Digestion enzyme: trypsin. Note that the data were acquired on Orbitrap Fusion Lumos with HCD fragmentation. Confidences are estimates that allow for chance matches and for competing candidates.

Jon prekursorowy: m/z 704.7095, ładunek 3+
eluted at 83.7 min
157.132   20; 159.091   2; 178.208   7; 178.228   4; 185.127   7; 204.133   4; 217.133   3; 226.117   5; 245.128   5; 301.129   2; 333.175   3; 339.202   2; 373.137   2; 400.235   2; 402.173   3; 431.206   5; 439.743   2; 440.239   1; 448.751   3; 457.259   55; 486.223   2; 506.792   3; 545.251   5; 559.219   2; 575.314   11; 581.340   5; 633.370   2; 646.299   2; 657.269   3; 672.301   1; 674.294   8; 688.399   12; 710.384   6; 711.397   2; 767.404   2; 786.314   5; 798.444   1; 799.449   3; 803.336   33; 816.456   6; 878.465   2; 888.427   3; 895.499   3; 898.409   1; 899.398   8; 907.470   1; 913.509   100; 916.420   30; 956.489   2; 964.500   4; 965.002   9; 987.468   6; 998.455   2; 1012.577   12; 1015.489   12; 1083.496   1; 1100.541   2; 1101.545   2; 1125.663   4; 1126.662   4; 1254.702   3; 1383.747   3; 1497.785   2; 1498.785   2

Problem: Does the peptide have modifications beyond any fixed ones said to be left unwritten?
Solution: Modified: yes (a diglycine remnant of ubiquitin on K14).

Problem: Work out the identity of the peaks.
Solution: 204.133: y2, 333.175: y3, 575.314: y4, 688.399: y5, 816.456: y6, 913.509: y7, 457.259: y7²⁺, 1012.577: y8, 506.792: y8²⁺, 1125.663: y9, 1254.702: y10, 1383.747: y11, 1497.785: y12, 964.500: y15²⁺, 185.127: b2, 1100.541: b9, 798.444: y6-H2O, 895.499: y7-H2O, 157.132: a2, 217.133: int PF-CO, 226.117: int PQ, 245.128: int PF, 301.129: int WN, 339.202: int PQI, 373.137: int NEE, 431.206: int PFW, 545.251: int PFWN, 581.340: int PQIK[GG], 674.294: int PFWNE, 710.384: int PQIK[GG]E, 767.404: int PQIK[GG]EG, 803.336: int PFWNEE, 159.091: W immonium, 1101.545: b9 13C, 1126.662: y9 13C, 1498.785: y12 13C

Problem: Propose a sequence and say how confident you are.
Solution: ALPFWNEEIVPQIK[GG]EGK 0.99

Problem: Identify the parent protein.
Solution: Probable phosphoglycerate mutase 4 (PGAM4, Q8N0Y7), residues 163 to 179; number of other genes with the same peptide: 1.